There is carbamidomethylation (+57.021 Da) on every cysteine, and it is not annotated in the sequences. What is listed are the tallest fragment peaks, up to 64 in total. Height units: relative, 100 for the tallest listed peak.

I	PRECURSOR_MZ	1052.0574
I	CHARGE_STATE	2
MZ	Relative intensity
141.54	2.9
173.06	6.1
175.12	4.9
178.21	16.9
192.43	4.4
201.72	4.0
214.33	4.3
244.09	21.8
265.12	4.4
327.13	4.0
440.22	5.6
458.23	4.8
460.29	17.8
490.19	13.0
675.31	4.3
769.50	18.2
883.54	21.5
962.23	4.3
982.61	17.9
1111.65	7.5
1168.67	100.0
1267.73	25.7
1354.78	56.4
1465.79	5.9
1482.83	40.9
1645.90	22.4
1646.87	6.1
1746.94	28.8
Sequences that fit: {"DGAITYQSVGEVNPLVAITR": "high, 99%"}
Modified residues: none; Matched intensity: 86%; Cleavages seen: 14 of 19; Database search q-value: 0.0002; Measured neutral mass: 2102.100 Da; Stretches of unproven order: D1-G2, P14-V16, A17-T19
Fragment matches: 175.12 y1, 460.29 y4, 769.50 y7, 883.54 y8, 982.61 y9, 1111.65 y10, 1168.67 y11, 1267.73 y12, 1354.78 y13, 1482.83 y14, 1645.90 y15, 1746.94 y16, 173.06 b2, 244.09 b3, 458.23 b5, 1465.79 y14-NH3, 440.22 b5-H2O, 265.12 int TY

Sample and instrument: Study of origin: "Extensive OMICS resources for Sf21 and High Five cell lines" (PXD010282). Species in the dataset: Spodoptera frugiperda and Trichoplusia ni. Experimental condition: strain: High Five; material: cells; extract: tryptic peptides, high pH reversed-phase prefractionated; method: MaxQuant Andromeda peak list, HCD FTMS. The peptides result from digestion with trypsin. Note that fragments of known charge are reported as if singly charged.